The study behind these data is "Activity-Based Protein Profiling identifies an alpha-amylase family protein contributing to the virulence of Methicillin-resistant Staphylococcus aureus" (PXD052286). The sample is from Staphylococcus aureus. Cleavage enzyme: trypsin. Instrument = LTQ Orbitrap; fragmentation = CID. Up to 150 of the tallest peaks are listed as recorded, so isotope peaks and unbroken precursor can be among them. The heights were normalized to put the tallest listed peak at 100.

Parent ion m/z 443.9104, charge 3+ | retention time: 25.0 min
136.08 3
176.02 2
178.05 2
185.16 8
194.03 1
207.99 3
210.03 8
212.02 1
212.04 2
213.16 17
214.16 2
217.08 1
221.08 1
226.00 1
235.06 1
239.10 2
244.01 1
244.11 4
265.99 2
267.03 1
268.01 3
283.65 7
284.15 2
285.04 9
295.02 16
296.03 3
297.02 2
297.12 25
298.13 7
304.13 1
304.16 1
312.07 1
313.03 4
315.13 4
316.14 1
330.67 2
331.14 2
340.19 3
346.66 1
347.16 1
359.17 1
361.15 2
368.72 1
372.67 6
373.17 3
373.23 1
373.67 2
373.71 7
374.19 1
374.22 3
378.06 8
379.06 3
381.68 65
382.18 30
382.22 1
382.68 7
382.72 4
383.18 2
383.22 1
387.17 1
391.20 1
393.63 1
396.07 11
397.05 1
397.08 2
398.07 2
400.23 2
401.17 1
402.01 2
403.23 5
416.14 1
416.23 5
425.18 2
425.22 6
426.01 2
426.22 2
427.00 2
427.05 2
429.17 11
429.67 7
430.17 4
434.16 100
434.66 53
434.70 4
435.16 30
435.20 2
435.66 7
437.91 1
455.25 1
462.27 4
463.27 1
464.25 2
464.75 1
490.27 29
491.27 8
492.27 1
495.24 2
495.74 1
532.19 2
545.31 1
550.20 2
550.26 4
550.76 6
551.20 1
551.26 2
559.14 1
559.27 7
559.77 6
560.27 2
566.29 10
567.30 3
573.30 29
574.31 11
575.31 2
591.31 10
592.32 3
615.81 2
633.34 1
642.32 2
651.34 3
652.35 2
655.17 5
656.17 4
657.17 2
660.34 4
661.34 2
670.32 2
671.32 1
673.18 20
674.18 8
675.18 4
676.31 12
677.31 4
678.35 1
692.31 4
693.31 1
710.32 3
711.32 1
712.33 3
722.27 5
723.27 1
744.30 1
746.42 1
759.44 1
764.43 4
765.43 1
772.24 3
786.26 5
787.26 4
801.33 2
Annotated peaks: immonium Y = 136.08 | y4 2+ = 283.65 | y4 2+ M+1 = 284.15 | y2 = 304.16 | y5 2+ = 340.19 | b7-H2O 2+ = 373.71 | b7-H2O 2+ M+1 = 374.22 | b7 2+ = 382.72 | b7 2+ M+1 = 383.22 | y3 = 403.23 | p-H2O 3+ = 437.91 | b8-H2O 2+ = 455.25 | b8 2+ = 464.25 | b8 2+ M+1 = 464.75 | y4 = 566.29 | y4 M+1 = 567.30 | b6-H2O = 633.34 | b6 = 651.34 | b6 M+1 = 652.35 | b7-H2O = 746.42 | b7 = 764.43 | b7 M+1 = 765.43
Potential peptides:
- VHIEATIYVER [fairly high]
Molecular formula: C60H96N16O18; Monoisotopic mass: 1328.7089 Da; Mass error: +0.4 ppm; Intensity explained: 8%; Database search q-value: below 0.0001; Protein match: GTPase Era (era, P64084); Residues: 226-236; Species: Staphylococcus aureus; Residues the ladder does not order: V1-T6, E10-R11